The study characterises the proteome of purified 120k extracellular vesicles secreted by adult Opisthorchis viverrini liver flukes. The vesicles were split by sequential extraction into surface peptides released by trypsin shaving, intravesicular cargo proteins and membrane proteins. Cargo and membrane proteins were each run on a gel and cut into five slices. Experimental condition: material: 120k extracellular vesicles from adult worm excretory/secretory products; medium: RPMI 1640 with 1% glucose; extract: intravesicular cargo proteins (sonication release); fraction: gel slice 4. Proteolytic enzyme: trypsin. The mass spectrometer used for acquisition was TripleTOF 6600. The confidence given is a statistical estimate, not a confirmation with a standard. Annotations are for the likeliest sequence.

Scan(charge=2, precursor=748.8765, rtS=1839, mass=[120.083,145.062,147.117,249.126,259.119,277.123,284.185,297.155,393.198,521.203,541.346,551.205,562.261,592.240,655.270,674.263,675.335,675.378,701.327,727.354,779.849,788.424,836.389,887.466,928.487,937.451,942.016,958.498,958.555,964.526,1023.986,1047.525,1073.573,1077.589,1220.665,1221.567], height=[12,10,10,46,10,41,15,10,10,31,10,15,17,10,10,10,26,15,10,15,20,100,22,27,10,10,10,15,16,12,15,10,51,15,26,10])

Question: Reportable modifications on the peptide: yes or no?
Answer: No modifications to list.

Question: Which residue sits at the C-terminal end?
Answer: Lysine, K.

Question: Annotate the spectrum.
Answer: 788.42 is y6; 1073.57 is y9; 249.13 is a2; 277.12 is b2; 521.20 is b4-H2O; 887.47 is y7; 675.34 is y5; 1220.67 is y10; 562.26 is y4; 958.56 is y8; 284.19 is y2; 120.08 is immonium F; 147.12 is y1; 259.12 is b2-H2O; 592.24 is b5-H2O

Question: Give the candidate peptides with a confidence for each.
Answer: EFFDAVIIDYHK (confidence 99%)

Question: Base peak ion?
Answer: The peak at m/z 788.424 belongs to y6, i.e. the last 6 residues (IIDYHK), charge 1+.

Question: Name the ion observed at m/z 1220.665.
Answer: The identity of the m/z 1220.665 peak is y10: the last 10 residues (FDAVIIDYHK), charge 1+.